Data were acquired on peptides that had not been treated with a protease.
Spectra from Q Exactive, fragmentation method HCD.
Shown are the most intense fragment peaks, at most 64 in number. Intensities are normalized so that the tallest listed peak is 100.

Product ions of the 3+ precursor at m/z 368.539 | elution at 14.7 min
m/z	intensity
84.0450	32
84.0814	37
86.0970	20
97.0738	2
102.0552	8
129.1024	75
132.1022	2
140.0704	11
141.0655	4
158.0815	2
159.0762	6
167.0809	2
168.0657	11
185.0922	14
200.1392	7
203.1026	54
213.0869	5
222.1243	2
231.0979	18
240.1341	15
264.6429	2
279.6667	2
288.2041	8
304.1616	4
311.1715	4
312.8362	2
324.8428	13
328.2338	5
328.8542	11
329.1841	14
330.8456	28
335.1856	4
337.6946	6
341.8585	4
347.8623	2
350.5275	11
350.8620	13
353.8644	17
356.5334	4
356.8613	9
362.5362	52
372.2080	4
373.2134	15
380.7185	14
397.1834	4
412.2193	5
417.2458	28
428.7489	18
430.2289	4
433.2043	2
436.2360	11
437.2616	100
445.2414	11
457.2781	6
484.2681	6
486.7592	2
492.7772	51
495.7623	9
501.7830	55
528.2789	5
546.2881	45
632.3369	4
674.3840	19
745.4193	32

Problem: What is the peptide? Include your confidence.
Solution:
1. TEKAKEERL: 99%

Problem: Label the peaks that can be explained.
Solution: 84.0450 = E-H2O immonium, 84.0814 = K-NH3 immonium, 86.0970 = L/I immonium, 102.0552 = E immonium, 132.1022 = y1, 200.1392 = internal-KA, 203.1026 = a2, 213.0869 = b2-H2O, 231.0979 = b2, 264.6429 = y4-H2O^2, 279.6667 = b5^2, 288.2041 = y2, 328.2338 = internal-KAK, 329.1841 = y5-NH3^2, 335.1856 = b6-H2O^2, 337.6946 = y5^2, 362.5362 = precursor-H2O^3, 373.2134 = y6^2, 412.2193 = b4-H2O, 417.2458 = y3, 428.7489 = y7-NH3^2, 430.2289 = b4, 437.2616 = y7^2, 457.2781 = internal-EKAK, 486.7592 = b8^2, 492.7772 = y8-H2O^2, 501.7830 = y8^2, 528.2789 = y4-H2O, 546.2881 = y4, 674.3840 = y5, 745.4193 = y6

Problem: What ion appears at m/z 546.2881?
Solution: Ion y4 is the peak at m/z 546.2881: the last 4 residues (EERL), charge 1+.

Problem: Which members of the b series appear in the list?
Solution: b2, b4, b5 and b8.